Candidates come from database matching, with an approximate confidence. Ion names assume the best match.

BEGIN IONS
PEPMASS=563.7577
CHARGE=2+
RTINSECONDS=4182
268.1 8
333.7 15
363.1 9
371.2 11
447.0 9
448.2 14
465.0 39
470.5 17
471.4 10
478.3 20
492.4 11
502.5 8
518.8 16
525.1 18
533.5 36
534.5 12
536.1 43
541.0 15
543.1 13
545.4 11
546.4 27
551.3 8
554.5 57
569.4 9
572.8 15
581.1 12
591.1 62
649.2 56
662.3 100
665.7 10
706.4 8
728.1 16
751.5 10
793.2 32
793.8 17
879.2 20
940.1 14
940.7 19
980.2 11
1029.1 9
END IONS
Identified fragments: y3 +DTK (363.1), y5 +LD (591.1), y6 +A (662.3), y7 +M (793.2), y8 +F (940.1), y8²⁺ (470.5), b4 (465.0), b5 +A (536.1), b6 +L (649.2), b8 +DD (879.2), b9 +T (980.2), b4-H2O (447.0), precursor-H2O²⁺ (554.5)
Peptide matches:
  ADFMALDDTK (secure)
Mods: none | Elemental formula: C48H75N11O18S | Explained intensity: 55% | Precursor neutral mass: 1125.501 Da

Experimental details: Sample: Desulfovibrio falkowii. Tests whether Desulfovibrio desulfuricans strain G11 fixes CO2 through the reductive glycine pathway. Label-free proteomes of cells grown autotrophically (H2/CO2/sulphate) were compared with cells grown heterotrophically with added acetate (acetate/H2/CO2/sulphate), in biological replicates; only two heterotrophic runs are in this set. Recorded for this sample: strain: G11 (DSM 7057); material: cells; medium: heterotrophic (acetate/H2/CO2/sulphate); time: late exponential phase. The peptides come from proteins digested with trypsin. Instrument used: LTQ Orbitrap. Fragmentation used: CID. Expect fragment mass errors of up to 0.5 m/z.